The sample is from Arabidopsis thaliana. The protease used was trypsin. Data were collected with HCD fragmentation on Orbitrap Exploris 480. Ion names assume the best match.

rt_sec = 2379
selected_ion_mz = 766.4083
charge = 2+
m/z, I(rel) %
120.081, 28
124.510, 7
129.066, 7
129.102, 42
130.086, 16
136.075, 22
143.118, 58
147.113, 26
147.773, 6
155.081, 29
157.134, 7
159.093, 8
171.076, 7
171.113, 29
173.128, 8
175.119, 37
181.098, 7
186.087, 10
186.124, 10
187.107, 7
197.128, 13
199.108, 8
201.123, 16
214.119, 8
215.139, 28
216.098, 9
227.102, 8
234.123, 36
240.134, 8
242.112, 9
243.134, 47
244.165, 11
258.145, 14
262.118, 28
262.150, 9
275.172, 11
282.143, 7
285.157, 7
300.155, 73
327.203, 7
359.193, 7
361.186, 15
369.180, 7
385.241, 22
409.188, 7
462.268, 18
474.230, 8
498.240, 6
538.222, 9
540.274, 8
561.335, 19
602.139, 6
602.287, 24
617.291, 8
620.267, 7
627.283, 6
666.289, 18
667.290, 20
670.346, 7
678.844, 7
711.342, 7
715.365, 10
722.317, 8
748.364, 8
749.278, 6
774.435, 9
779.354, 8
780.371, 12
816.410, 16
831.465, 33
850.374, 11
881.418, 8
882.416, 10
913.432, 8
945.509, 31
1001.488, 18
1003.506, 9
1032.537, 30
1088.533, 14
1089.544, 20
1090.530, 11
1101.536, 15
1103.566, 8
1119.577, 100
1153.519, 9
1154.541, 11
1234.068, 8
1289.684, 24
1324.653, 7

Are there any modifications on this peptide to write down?
None to report.

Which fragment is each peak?
y1 = 175.12; internal GGV = 214.12; a2 = 215.14; internal GIS-H2O = 240.13; b2 = 243.13; internal GIS = 258.15; y2 = 262.15; b3-H2O = 282.14; b3 = 300.16; y4 = 462.27; y5 = 561.34; y8 = 774.44; y9 = 831.47; y10 = 945.51; y11 = 1032.54; y12 = 1119.58; y14 = 1289.68

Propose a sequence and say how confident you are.
1. LEGISSNGGGVVSLSR - confident, 99%

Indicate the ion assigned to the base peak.
m/z 1119.577 is identified as y12, representing the last 12 residues (SSNGGGVVSLSR), charge 1+.